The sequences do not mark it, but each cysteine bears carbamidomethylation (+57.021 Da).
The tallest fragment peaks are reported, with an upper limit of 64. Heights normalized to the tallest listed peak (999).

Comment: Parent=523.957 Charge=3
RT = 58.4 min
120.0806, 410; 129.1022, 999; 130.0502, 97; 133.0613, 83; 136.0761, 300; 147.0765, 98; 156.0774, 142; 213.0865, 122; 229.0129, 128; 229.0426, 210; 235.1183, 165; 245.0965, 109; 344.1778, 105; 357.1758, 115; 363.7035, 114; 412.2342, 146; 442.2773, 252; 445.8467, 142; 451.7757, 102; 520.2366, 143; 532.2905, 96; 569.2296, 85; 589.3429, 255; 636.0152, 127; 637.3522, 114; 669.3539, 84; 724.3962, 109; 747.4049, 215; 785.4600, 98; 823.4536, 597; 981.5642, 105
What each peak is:
ion	m/z
immonium F	120.08
immonium Y	136.08
int(GGEL)	357.18
y6^2+	363.70
y7^2+	412.23
y4	442.28
y5	589.34
b7	747.40
y7	823.45
Potential peptides:
* KYGGELVPHFPARV	strong
Mods: none
Molecular formula: C74H112N20O18
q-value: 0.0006
Protein: Filamin-B (FLNB, O75369)
Order not shown by the fragments: K1-V7, P11-V14

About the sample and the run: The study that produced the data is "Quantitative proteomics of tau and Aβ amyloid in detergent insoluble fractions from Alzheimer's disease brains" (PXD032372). The sample analysed here came from Homo sapiens. The sample: material: frontal cortex; clinical group: Alzheimer's disease. The digesting enzyme was Lys-N. How were the spectra acquired? On Orbitrap Eclipse, using HCD.